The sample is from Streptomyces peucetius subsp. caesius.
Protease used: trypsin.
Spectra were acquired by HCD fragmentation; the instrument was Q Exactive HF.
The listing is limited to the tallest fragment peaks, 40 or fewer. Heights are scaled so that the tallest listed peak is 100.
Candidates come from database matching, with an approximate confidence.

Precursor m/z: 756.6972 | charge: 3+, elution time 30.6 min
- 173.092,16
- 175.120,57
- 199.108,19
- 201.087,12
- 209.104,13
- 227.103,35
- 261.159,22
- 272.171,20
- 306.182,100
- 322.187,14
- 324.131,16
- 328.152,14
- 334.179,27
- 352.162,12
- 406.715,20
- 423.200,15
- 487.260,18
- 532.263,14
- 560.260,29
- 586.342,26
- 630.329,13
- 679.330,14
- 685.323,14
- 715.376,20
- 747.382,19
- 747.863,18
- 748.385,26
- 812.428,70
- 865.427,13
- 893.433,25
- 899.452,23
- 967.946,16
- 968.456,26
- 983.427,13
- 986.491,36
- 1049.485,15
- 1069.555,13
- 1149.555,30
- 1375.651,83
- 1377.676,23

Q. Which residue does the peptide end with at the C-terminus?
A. Residue: arginine (R).

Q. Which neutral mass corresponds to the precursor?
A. 2267.070 Da. Working: subtract the proton mass 1.00728 from the m/z, then multiply by 3.

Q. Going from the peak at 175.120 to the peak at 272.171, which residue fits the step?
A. They sit 97.051 apart, and that matches proline (P) (residue mass 97.053).

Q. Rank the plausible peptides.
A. [Carbamidomethyl]-LYVDHAHPEYSSPEVTNPR
Match confidence: 85%
Runners-up: nothing close

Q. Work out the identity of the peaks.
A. 175.120 = y1, 272.171 = y2, 487.260 = y4, 586.342 = y5, 715.376 = y6, 812.428 = y7, 406.715 = y7^2, 899.452 = y8, 986.491 = y9, 1149.555 = y10, 1375.651 = y12, 967.946 = y17^2, 1049.485 = y18^2, 334.179 = b2, 685.323 = b5, 893.433 = b7, 560.260 = b9^2, 679.330 = y12-H2O^2, 747.863 = y13-H2O^2, 306.182 = a2, 865.427 = a7, 199.108 = int. PE-CO, 209.104 = int. HA, 227.103 = int. PE, 324.131 = int. DHA, 352.162 = int. VDH, 423.200 = int. VDHA, 968.456 = y17^2 isotope

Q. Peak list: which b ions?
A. b2, b5, b7 and b9.